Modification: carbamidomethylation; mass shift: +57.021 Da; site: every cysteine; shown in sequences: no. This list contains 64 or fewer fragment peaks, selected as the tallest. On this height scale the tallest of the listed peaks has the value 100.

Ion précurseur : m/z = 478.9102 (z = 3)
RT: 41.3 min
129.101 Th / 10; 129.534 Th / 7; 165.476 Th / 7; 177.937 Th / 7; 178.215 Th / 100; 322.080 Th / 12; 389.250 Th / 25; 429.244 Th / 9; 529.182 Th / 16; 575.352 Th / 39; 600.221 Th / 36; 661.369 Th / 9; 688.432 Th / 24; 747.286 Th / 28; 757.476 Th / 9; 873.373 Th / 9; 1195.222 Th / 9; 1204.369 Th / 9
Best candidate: HSSGCAFLSVK(gg)K
Conf.: 0.85
Runners-up: HSSGCAFLSVKK(gg) (0.05)
The site of the modification is ambiguous.
Error: +0.2 ppm
Bond coverage: 5 of 11
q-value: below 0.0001
Organism: Homo sapiens
Residues the ladder does not order: H1-C5, S9-V10, K11-K12
Annotation for the first candidate:
m/z 575.35: y4
m/z 600.22: b6
m/z 747.29: b7
m/z 389.25: y2
m/z 688.43: y5
m/z 529.18: b5
m/z 129.10: y1-H2O
m/z 429.24: internal SVK(gg)

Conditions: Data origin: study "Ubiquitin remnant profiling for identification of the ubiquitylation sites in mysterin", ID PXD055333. The biological source of the sample is Homo sapiens. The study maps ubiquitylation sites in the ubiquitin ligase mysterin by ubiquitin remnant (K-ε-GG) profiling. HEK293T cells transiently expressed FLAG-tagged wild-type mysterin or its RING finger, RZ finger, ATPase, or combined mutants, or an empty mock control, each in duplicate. Recorded for this sample: strain: HEK293T; material: cells; extract: K-ε-GG ubiquitin remnant peptide enrichment. The protein sample was treated with trypsin for digestion. Fragmentation: HCD; instrument: Orbitrap Fusion Lumos.